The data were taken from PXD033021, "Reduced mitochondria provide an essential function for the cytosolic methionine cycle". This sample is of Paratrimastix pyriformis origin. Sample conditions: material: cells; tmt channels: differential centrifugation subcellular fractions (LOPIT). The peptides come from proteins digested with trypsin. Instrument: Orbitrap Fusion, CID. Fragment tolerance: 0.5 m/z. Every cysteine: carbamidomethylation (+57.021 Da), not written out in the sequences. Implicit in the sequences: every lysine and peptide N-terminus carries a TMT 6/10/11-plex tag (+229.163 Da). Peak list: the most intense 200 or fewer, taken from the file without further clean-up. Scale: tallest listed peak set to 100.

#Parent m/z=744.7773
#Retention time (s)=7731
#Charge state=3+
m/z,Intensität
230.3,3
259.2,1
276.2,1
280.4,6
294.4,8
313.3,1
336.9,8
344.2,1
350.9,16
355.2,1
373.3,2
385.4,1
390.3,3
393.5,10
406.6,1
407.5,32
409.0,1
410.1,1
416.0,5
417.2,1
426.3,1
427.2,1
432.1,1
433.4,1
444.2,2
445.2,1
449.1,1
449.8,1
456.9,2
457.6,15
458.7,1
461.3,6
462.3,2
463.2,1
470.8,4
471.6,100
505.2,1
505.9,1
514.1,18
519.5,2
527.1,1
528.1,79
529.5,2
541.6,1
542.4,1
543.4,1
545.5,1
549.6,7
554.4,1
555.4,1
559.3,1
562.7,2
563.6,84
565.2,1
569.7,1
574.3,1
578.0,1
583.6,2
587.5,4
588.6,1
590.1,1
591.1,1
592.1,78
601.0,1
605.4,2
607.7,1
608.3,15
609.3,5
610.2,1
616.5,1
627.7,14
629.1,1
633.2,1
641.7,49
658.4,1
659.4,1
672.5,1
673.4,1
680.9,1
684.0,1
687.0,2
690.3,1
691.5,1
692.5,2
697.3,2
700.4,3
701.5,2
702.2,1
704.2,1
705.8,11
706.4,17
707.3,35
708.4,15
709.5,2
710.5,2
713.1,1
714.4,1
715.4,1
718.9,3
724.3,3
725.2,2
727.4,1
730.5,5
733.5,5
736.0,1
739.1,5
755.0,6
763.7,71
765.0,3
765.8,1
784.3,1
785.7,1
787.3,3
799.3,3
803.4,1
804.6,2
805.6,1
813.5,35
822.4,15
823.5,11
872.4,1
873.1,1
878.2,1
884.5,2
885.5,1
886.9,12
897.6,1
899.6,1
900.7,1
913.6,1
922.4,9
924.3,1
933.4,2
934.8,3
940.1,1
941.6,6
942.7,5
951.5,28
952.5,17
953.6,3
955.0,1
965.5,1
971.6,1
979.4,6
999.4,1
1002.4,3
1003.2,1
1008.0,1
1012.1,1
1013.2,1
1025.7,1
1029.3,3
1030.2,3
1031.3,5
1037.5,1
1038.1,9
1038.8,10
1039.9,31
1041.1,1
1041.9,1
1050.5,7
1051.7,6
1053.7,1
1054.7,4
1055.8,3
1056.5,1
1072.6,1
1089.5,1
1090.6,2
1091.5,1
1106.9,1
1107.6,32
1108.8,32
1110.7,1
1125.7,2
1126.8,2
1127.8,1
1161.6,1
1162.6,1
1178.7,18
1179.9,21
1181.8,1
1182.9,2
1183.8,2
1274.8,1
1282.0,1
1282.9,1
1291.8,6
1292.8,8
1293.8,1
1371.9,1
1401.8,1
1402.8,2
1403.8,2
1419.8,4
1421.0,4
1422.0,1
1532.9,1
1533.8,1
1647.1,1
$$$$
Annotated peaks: y3 +NTR at 390.3, y4 +A at 461.3, y5 +F at 608.3, y6 +V at 707.3, y7 +D at 822.4, y8 +E at 951.5, y9 +V at 1050.5, y10 +G at 1107.6, y11 +A at 1178.7, y12 +L at 1291.8, y13 +Q at 1419.8, b1 +K at 587.5, b1^2+ at 294.4, b2 +L at 700.4, b2^2+ at 350.9, b3^2+ +L at 407.5, b4 +Q at 941.6, b4^2+ at 471.6, b5 +L at 1054.7, b5^2+ at 528.1, b6^2+ +A at 563.6, b7 +G at 1182.9, b7^2+ at 592.1, b8^2+ +V at 641.7, b9^2+ +E at 706.4, b10^2+ +D at 763.7, b12^2+ +VF at 886.9, b13^2+ +A at 922.4, y4 isotope at 462.3, b1 isotope at 588.6, y5 isotope at 609.3, y6 isotope at 708.4, y8 isotope at 952.5, b5 isotope at 1055.8, b7 isotope at 1183.8
Proposed peptide: KLLQLAGVEDVFANTR (confidence 0.99)
Molecular formula: C95[13C]8H172N24[15N]2O28 | Calculated monoisotopic mass: 2231.3043 Da | Backbone bonds with an ion: 13 of 15 | From protein: Small ribosomal subunit protein uS5 (PAPYR_3438, A0ABQ9YN29) | Location: 203-218 | Protein's organism: Paratrimastix pyriformis | Observed mass: 2231.310 Da | Residues the ladder does not order: N14-R16